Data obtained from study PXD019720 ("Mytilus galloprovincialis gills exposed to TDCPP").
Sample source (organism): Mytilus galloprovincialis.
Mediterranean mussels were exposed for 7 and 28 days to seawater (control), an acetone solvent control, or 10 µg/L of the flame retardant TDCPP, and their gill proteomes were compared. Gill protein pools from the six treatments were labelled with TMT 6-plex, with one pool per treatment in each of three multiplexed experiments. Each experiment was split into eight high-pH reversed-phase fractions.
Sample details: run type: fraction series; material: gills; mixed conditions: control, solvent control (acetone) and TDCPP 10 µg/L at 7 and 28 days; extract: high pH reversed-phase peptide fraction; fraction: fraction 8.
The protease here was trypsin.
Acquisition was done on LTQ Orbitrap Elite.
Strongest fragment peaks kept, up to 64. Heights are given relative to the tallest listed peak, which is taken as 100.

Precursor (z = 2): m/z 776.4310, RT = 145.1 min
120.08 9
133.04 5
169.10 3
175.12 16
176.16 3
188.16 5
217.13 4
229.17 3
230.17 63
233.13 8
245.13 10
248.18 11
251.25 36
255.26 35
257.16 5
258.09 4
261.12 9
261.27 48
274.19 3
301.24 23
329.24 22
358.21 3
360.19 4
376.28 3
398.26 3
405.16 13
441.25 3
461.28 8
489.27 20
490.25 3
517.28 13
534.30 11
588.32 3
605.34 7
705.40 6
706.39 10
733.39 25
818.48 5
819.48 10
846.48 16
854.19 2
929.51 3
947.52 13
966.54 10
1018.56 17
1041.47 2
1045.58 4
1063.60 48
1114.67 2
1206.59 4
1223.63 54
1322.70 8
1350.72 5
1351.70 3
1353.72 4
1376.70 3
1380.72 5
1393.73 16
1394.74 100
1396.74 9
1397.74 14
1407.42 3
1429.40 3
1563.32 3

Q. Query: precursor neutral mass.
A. (m/z − 1.00728) × 2 = 1550.847 Da.

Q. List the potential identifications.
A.
#1 (tmt)-VC(cam)PFITAPYVR: firm, 99%

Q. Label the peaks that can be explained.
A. 120.08 [immonium F]; 133.04 [immonium C(cam)]; 169.10 [int. AP]; 175.12 [y1]; 217.13 [int. PF-CO]; 230.17 [tag ion]; 233.13 [int. PY-CO]; 245.13 [int. PF]; 257.16 [y2-NH3]; 258.09 [int. C(cam)P]; 261.12 [int. PY]; 274.19 [y2]; 301.24 [a1]; 329.24 [b1]; 358.21 [int. PFI]; 360.19 [int. PYV]; 405.16 [int. C(cam)PF]; 461.28 [a2]; 489.27 [b2]; 517.28 [y4-NH3]; 534.30 [y4]; 588.32 [y5-NH3]; 605.34 [y5]; 706.39 [y6]; 733.39 [b4]; 818.48 [a5]; 819.48 [y7]; 846.48 [b5]; 929.51 [b6-H2O]; 947.52 [b6]; 966.54 [y8]; 1018.56 [b7]; 1045.58 [y9-H2O]; 1063.60 [y9]; 1206.59 [y10-NH3]; 1223.63 [y10]

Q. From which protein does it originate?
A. NADH dehydrogenase [ubiquinone] 1 alpha subcomplex subunit 9, mitochondrial (MGAL_10B042570, A0A8B6HF84), residues 186 to 196.